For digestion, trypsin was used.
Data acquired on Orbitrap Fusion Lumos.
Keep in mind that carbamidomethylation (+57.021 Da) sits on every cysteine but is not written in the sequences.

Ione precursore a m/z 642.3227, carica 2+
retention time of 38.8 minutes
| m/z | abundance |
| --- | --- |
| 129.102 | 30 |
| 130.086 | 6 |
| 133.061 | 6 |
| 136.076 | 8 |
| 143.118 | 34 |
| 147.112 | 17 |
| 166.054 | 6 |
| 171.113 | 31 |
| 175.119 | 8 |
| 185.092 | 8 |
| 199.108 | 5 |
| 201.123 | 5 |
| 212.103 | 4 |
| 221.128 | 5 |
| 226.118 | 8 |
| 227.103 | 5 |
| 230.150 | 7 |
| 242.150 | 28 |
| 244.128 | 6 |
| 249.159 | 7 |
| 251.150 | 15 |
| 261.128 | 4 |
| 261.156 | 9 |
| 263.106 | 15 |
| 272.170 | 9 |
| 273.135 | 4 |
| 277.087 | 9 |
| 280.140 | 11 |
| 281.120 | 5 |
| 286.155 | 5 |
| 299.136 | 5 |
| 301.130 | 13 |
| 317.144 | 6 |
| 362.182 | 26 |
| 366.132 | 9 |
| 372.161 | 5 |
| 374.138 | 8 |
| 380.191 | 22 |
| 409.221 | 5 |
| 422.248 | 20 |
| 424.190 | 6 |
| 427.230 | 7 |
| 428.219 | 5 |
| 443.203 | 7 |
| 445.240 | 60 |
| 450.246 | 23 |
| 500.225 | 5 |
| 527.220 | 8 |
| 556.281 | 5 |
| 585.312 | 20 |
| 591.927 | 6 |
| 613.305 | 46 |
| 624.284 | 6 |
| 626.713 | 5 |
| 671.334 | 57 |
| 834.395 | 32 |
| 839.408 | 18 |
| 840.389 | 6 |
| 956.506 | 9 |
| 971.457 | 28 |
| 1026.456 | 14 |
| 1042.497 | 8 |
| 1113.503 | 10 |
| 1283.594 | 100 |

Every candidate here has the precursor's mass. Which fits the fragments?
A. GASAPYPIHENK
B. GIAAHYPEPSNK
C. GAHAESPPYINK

Option B. Matching the b and y ions to the spectrum gives 2 for A, 12 for B and 2 for C.

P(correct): 99%
Assigned peaks: 129.102 y1-H2O, 130.086 y1-NH3, 136.076 imm(Y), 143.118 a2, 147.112 y1, 171.113 b2, 185.092 PS internal, 199.108 PE-CO internal, 227.103 PE internal, 242.150 b3, 244.128 y2-NH3, 261.156 y2, 273.135 HY-CO internal, 280.140 AAH internal, 299.136 PSN internal, 301.130 HY internal, 422.248 a5, 427.230 y4-H2O, 428.219 y4-NH3, 443.203 AAHY internal, 445.240 y4, 450.246 b5, 585.312 a6, 613.305 b6, 671.334 y6, 834.395 y7, 839.408 b8, 971.457 y8, 1042.497 y9